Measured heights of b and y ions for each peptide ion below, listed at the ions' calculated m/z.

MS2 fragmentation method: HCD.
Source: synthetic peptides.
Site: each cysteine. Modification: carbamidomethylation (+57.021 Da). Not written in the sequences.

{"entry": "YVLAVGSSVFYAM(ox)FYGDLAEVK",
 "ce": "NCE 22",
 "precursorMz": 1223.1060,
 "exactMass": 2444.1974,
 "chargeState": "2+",
 "mz": [147.113, 246.181, 263.139, 375.224, 376.223, 446.261, 447.260, 546.329, 559.345, 603.350, 674.372, 690.382, 731.393, 777.414, 876.483, 894.457, 1023.551, 1041.525, 1092.040, 1186.614, 1188.561, 1257.651, 1259.598, 1422.661, 1551.755, 1569.729, 1668.798, 1755.830, 1842.862, 1899.883, 1999.951],
 "h": [17, 42, 28, 53, 45, 52, 98, 90, 27, 30, 9, 24, 63, 28, 29, 42, 43, 41, 9, 31, 53, 13, 75, 51, 10, 100, 20, 10, 11, 38, 25],
 "ann": ["y1", "y2", "b2", "y3", "b3", "y4", "b4", "b5", "y5", "b6", "y6", "b7", "y7", "b8", "b9", "y8", "b10", "y9", "y20++", "b11", "y10", "b12", "y11", "y12", "b14", "y13", "y14", "y15", "y16", "y17", "b18"]}

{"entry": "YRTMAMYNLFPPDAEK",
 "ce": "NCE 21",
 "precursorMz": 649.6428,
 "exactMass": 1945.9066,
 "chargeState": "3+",
 "mz": [147.113, 328.666, 402.200, 516.226, 559.272, 572.768, 623.297, 646.302, 656.325, 754.337, 803.393, 916.477, 1030.520, 1031.444, 1144.528],
 "h": [10, 15, 11, 18, 16, 36, 4, 13, 100, 4, 59, 5, 4, 18, 21],
 "ann": ["y1", "y6++", "y7++", "b8++", "y5", "b9++", "b5", "b10++", "y6", "b6", "y7", "y8", "y9", "b8", "b9"]}

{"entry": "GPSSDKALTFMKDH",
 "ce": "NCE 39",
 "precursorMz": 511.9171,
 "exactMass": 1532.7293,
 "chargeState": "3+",
 "mz": [155.081, 156.077, 271.104, 399.199, 530.239, 568.276, 677.308, 778.355, 962.476],
 "h": [4, 100, 8, 4, 4, 2, 2, 2, 2],
 "ann": ["b2", "y1", "y2", "y3", "y4", "b11++", "y5", "y6", "y8"]}

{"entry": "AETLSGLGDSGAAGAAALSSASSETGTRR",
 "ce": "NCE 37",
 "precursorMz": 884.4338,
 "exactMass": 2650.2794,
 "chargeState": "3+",
 "mz": [175.119, 201.087, 295.672, 302.135, 331.220, 447.225, 489.289, 502.251, 559.272, 569.776, 590.337, 626.318, 661.837, 672.356, 697.355, 719.379, 732.874, 761.384, 796.903, 806.411, 832.422, 860.932, 893.444, 904.448, 961.962, 964.481, 990.472, 1047.015, 1051.513, 1075.525, 1119.041, 1138.545, 1175.583, 1226.107, 1251.629, 1290.628, 1322.666, 1393.703, 1521.762, 1592.799],
 "h": [21, 50, 1, 41, 1, 1, 1, 2, 3, 3, 9, 4, 4, 1, 6, 1, 4, 15, 18, 1, 9, 23, 1, 100, 18, 4, 84, 18, 2, 38, 48, 5, 6, 5, 2, 1, 2, 2, 1, 1],
 "ann": ["y1", "b2", "y5++", "b3", "y2", "y8++", "y4", "b5", "b6", "y11++", "y5", "y12++", "y13++", "b7", "y14++", "y6", "y15++", "y16++", "y17++", "y7", "y18++", "y19++", "y8", "y20++", "y21++", "y9", "y22++", "y23++", "y10", "y24++", "y25++", "y11", "y26++", "y27++", "y12", "y28++", "y13", "y14", "y16", "y17"]}

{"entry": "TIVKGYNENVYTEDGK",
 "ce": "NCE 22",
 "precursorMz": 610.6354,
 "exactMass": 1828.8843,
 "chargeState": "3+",
 "mz": [204.134, 215.139, 314.207, 319.161, 356.661, 388.719, 406.195, 448.204, 453.240, 463.217, 510.261, 549.251, 559.796, 641.327, 662.387, 691.851, 712.315, 758.849, 776.430, 808.384, 811.383, 864.926, 905.473, 925.426, 1019.516, 1054.469, 1118.584],
 "h": [4, 30, 4, 3, 10, 1, 5, 5, 9, 5, 42, 39, 29, 1, 4, 2, 100, 4, 4, 69, 20, 3, 13, 12, 27, 1, 8],
 "ann": ["y2", "b2", "b3", "y3", "y6++", "b7++", "y7++", "y4", "b8++", "y8++", "b9++", "y5", "b10++", "b11++", "b6", "b12++", "y6", "y13++", "b7", "y14++", "y7", "y15++", "b8", "y8", "b9", "y9", "b10"]}

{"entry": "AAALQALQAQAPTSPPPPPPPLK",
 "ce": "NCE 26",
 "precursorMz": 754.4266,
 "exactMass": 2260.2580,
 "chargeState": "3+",
 "mz": [147.113, 214.119, 327.203, 421.760, 455.261, 470.287, 526.298, 551.355, 612.853, 639.382, 648.408, 745.461, 767.441, 838.478, 842.513, 939.566, 966.537, 1026.598, 1037.574, 1224.699],
 "h": [20, 21, 18, 23, 10, 100, 15, 14, 22, 18, 27, 36, 16, 19, 30, 40, 14, 16, 37, 27],
 "ann": ["y1", "b3", "b4", "y8++", "b5", "y9++", "b6", "y5", "y12++", "b7", "y6", "y7", "b8", "b9", "y8", "y9", "b10", "y10", "b11", "y12"]}

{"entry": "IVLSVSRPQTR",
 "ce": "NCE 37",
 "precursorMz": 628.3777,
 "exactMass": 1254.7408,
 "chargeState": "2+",
 "mz": [175.119, 213.160, 276.167, 413.276, 465.759, 501.278, 522.301, 571.836, 744.411, 755.477, 930.512, 1043.596, 1081.636],
 "h": [84, 100, 10, 12, 14, 51, 24, 36, 11, 11, 10, 14, 10],
 "ann": ["y1", "b2", "y2", "b4", "y8++", "y4", "y9++", "y10++", "y6", "b7", "y8", "y9", "b10"]}

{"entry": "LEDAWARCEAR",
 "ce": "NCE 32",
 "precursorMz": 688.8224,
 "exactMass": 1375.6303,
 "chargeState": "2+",
 "mz": [175.119, 243.134, 246.156, 358.161, 375.199, 381.687, 429.198, 474.727, 510.246, 535.229, 567.759, 615.277, 842.416, 948.447, 1002.446, 1131.489, 1202.526],
 "h": [25, 10, 18, 10, 2, 3, 6, 3, 100, 9, 31, 3, 3, 2, 6, 14, 11],
 "ann": ["y1", "b2", "y2", "b3", "y3", "y6++", "b4", "y7++", "y8++", "y4", "y9++", "b5", "b7", "y7", "b8", "b9", "b10"]}

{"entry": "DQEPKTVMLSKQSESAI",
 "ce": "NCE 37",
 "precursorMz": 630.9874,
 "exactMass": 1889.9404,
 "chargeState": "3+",
 "mz": [132.102, 203.139, 244.093, 373.135, 693.358, 699.331, 798.399, 849.431, 929.440, 1042.524],
 "h": [100, 24, 57, 22, 6, 10, 24, 12, 16, 9],
 "ann": ["y1", "y2", "b2", "b3", "b12++", "b6", "b7", "y8", "b8", "b9"]}

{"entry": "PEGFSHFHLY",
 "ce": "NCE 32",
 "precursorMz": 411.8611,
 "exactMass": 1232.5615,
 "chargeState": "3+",
 "mz": [182.081, 227.103, 284.124, 295.165, 328.145, 358.679, 401.680, 402.195, 431.193, 432.224, 470.209, 475.730, 504.240, 518.225, 526.751, 568.762, 655.283, 716.352, 802.352, 939.411, 950.452, 1007.473],
 "h": [100, 47, 24, 41, 23, 11, 11, 17, 13, 28, 54, 5, 16, 10, 3, 7, 40, 11, 65, 6, 2, 2],
 "ann": ["y1", "b2", "b3", "y2", "b6++", "y5++", "b7++", "y6++", "b4", "y3", "b8++", "y7++", "y8++", "b5", "b9++", "y9++", "b6", "y5", "b7", "b8", "y7", "y8"]}

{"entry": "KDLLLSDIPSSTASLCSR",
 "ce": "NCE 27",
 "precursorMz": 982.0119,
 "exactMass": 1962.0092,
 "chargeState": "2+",
 "mz": [175.119, 244.129, 262.151, 357.213, 422.182, 470.297, 583.381, 622.298, 670.413, 785.440, 898.524, 968.447, 1065.499, 1178.583, 1293.610, 1380.642],
 "h": [12, 8, 3, 13, 5, 13, 20, 4, 6, 30, 43, 4, 100, 20, 9, 21],
 "ann": ["y1", "b2", "y2", "b3", "y3", "b4", "b5", "y5", "b6", "b7", "b8", "y9", "y10", "y11", "y12", "y13"]}

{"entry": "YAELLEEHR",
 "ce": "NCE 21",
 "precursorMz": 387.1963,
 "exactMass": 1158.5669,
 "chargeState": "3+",
 "mz": [156.593, 175.119, 221.114, 235.108, 285.635, 312.178, 342.177, 364.150, 398.719, 441.220, 463.241, 477.234, 498.759, 570.263, 590.318, 683.347, 719.361, 796.431],
 "h": [2, 6, 2, 24, 4, 12, 19, 7, 30, 18, 55, 5, 100, 34, 1, 27, 1, 9],
 "ann": ["y2++", "y1", "y3++", "b2", "y4++", "y2", "y5++", "b3", "y6++", "y3", "y7++", "b4", "y8++", "y4", "b5", "y5", "b6", "y6"]}